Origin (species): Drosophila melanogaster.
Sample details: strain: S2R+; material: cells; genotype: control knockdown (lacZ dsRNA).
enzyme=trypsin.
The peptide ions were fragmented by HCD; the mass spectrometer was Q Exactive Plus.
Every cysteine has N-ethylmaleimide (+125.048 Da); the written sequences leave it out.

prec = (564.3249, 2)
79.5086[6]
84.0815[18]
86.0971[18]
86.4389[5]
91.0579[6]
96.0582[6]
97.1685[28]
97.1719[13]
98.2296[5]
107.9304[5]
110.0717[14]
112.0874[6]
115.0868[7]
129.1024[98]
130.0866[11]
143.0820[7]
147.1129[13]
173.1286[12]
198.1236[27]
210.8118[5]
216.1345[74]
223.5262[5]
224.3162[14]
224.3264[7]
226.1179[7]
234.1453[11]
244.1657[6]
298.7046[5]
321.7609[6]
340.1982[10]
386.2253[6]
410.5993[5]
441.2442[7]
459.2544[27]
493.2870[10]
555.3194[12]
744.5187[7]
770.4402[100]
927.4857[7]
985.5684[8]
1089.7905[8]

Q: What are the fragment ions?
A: 84.0815 -> imm(K-NH3) | 86.0971 -> imm(L/I) | 115.0868 -> a2 | 129.1024 -> y1-H2O | 130.0866 -> y1-NH3 | 143.0820 -> b2 | 147.1129 -> y1 | 198.1236 -> internal PQ-CO | 216.1345 -> y2-H2O | 226.1179 -> internal PQ | 234.1453 -> y2 | 340.1982 -> b4-H2O | 441.2442 -> y4-H2O | 459.2544 -> y4 | 493.2870 -> y9 2+ | 555.3194 -> p-H2O 2+ | 770.4402 -> y7 | 985.5684 -> y9

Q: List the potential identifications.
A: AASKPLTPQSK
P(correct): 99%
Close rivals: none close

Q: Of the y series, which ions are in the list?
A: y1, y2, y4, y7 and y9.

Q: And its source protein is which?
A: 205 kDa microtubule-associated protein (Map205, P23226), residues 1095 to 1105.